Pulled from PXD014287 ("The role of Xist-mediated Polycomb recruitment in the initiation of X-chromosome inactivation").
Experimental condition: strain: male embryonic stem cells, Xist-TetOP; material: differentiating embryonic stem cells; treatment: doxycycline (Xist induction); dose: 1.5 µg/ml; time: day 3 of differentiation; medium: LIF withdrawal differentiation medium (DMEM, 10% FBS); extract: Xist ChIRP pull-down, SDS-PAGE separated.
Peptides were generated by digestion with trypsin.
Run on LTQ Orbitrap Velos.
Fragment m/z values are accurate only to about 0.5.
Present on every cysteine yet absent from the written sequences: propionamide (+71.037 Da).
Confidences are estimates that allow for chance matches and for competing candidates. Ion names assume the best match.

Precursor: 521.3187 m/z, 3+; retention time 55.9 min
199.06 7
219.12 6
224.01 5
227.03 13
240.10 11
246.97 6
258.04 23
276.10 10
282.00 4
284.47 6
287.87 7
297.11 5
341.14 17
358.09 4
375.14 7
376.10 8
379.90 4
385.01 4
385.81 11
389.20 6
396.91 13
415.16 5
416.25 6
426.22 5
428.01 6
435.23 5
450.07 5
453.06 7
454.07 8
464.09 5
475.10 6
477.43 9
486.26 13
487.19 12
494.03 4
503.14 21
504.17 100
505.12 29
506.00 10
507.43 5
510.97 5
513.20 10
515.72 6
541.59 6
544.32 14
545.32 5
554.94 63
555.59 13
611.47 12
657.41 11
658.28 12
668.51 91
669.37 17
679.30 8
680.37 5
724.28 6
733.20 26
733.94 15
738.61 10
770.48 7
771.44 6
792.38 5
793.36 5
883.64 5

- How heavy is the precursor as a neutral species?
  1560.934 Da, found by subtracting 1.00728 from the m/z and multiplying the difference by 3.

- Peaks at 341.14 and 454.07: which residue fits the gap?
  For a gap of 112.93, the match is leucine or isoleucine (L/I), with residue mass 113.08.

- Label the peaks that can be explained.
  668.51 (y11^2) | 554.94 (y9^2) | 733.20 (y12^2) | 341.14 (b3) | 544.32 (y4) | 227.03 (b2) | 396.91 (b7^2) | 611.47 (y10^2) | 657.41 (y5) | 385.81 (y6^2) | 454.07 (b4) | 679.30 (b6) | 770.48 (y6) | 199.06 (a2) | 416.25 (y3) | 883.64 (y7) | 792.38 (b7) | 545.32 (y4+i)

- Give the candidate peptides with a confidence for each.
  PENLPQILLQLKR
Assignment confidence: 0.99